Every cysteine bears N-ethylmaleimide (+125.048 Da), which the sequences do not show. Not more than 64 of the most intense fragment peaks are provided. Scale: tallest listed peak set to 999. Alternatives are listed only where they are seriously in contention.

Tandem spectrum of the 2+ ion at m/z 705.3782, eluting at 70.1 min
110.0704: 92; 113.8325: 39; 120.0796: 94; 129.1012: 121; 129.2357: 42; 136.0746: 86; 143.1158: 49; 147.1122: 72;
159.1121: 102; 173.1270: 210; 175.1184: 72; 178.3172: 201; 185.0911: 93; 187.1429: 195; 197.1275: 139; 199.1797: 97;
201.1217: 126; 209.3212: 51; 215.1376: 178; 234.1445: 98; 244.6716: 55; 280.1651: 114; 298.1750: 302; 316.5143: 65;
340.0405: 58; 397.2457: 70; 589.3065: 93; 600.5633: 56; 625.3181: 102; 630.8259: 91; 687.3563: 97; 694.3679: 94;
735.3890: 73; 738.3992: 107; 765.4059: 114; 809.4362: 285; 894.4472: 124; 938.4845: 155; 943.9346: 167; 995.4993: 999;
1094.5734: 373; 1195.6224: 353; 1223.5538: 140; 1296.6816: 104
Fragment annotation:
y1 147.1122
y2 234.1445
y5 625.3181
y6 738.3992
y7 809.4362
y8 938.4845
y9 995.4993
y10 1094.5734
y11 1195.6224
y12 1296.6816
b2 215.1376
y1-H2O 129.1012
y11-H2O++ 589.3065
b2-H2O 197.1275
b3-H2O 298.1750
b4-H2O 397.2457
a2 187.1429
internal-TV-CO 173.1270
internal-TV 201.1217
imm(Y) 136.0746
Putative peptide: ITTVGEAIDYISK
Est. probability: 0.99
Runners-up: none in contention
Mods: none
Chemical formula: C63H104N14O22
Theoretical neutral mass: 1408.7450 Da
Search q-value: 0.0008
Precursor neutral mass: 1408.742 Da
Residues whose order the peaks leave open: D9-I11

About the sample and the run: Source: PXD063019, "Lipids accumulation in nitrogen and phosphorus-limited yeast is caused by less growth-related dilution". The study covers Yarrowia lipolytica and Rhodotorula toruloides. Experimental condition: strain: IFO0880; material: cells; method: label-free data-dependent acquisition, Orbitrap Fusion Lumos. Protein digestion was performed with trypsin. Note that fragmentation was by HCD.